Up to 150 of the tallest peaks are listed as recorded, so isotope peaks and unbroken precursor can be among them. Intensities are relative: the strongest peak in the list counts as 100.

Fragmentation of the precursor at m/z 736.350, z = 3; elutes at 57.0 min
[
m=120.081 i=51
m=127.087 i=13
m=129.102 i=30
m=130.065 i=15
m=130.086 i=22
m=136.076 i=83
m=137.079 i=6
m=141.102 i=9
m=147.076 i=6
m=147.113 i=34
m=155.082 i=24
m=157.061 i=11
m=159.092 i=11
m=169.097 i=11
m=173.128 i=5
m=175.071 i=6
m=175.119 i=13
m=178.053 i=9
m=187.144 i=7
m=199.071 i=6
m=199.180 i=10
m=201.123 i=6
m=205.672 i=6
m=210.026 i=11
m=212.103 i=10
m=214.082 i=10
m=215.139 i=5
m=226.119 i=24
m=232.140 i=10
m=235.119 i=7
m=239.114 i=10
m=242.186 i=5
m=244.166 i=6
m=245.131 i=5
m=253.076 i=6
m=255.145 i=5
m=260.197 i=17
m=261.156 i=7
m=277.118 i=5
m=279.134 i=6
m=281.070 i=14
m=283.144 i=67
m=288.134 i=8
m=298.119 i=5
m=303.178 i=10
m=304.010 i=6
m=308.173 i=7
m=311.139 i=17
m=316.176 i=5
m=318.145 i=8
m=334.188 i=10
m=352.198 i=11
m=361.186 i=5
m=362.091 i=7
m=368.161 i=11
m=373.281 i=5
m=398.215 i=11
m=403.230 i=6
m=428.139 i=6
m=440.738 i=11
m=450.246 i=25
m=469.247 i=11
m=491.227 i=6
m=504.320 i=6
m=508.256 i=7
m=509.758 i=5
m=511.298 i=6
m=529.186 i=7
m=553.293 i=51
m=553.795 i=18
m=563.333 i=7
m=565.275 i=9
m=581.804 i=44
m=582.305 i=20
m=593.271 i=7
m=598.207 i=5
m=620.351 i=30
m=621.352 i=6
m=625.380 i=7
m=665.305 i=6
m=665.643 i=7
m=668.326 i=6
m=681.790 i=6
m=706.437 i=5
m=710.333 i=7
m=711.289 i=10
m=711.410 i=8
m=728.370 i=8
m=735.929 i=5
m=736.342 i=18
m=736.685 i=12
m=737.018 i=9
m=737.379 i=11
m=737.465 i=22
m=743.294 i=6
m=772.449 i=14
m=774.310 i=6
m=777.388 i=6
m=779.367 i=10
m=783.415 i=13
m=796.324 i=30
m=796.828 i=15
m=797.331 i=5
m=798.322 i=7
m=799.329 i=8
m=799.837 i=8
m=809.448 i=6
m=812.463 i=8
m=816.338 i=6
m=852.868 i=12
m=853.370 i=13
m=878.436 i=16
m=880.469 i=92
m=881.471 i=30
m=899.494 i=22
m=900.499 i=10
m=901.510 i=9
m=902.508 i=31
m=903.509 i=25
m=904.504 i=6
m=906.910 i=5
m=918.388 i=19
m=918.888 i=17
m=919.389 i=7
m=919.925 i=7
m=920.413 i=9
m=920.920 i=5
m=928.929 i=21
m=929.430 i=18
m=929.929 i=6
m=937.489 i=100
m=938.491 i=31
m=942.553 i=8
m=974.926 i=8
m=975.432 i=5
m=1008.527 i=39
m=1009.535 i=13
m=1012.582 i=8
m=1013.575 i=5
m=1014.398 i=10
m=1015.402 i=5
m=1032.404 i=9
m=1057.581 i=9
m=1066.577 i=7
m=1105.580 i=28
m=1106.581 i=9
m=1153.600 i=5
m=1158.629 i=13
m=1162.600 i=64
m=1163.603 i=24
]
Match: C(pyrocam)HFTSLSSEYLSTSLLHNK [75%]
Precursor neutral mass: 2206.028 Da
Annotated peaks: imm. Y 136.076 | imm. F 120.081 | y1 147.113 | y1-H2O 129.102 | y8 2+ 450.246 | y8 899.494 | y1-NH3 130.086 | b2 281.070 | y3 398.215 | b9-H2O 1014.398 | y8 13C 900.499 | b6-H2O 711.289 | b9 1032.404 | y8 13C2 901.510 | y6 711.410 | y9 1012.582 | y7 812.463 | b7-H2O 798.322 | b4 529.186 | y2 261.156 | b7 816.338 | a2 253.076 | b3 428.139 | y4 511.298 | imm. Y 13C 137.079 | b9-H2O 13C 1015.402 | b5-H2O 598.207

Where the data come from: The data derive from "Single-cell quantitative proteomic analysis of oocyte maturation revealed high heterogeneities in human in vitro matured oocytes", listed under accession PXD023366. The sample is from Homo sapiens. Single oocytes lysed in RapiGest, reduced with DTT, alkylated with iodoacetamide, digested with trypsin, desalted on StageTips; label-free LC-MS/MS on a Q Exactive HF. Conditions of this sample: material: oocyte (single cell); time: metaphase II; treatment: in vivo maturation. Peptides were generated by digestion with trypsin. The instrument in this experiment was Q Exactive HF; ions were fragmented by HCD.